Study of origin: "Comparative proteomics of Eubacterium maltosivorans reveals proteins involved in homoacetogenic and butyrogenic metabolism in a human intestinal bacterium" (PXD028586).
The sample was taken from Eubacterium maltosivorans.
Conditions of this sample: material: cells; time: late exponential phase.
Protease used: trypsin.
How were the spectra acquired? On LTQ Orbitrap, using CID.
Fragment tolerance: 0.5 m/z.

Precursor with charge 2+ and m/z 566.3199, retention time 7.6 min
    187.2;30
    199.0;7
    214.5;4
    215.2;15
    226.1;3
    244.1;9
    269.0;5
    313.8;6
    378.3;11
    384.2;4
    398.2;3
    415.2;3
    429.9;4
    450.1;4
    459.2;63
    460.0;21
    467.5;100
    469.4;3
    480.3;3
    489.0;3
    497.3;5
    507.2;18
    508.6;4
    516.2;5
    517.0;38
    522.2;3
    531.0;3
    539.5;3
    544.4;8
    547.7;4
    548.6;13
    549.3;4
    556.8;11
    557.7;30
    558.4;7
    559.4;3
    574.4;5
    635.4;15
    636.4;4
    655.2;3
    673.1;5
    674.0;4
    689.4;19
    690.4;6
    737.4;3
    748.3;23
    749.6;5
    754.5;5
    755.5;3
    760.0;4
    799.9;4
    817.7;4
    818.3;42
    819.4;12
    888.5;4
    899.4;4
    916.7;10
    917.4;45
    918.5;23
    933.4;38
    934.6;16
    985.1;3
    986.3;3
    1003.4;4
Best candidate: VVGQIKEGC[Propionamide]K, probability 90%
PTMs: propionamide on C9
Elemental formula: C48H86N14O15S
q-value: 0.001
Precursor neutral mass: 1130.625 Da
Order not shown by the fragments: G3-Q4, G8-K10
Peaks accounted for: y3 at 378.3 | b4 at 384.2 | y8++ at 467.5 | b5-NH3 at 480.3 | b5 at 497.3 | y4 at 507.2 | y9++ at 517.0 | y5 at 635.4 | y5 isotope at 636.4 | b7-NH3 at 737.4 | y6 at 748.3 | b7 at 754.5 | b7 isotope at 755.5 | y8 at 933.4 | y8 isotope at 934.6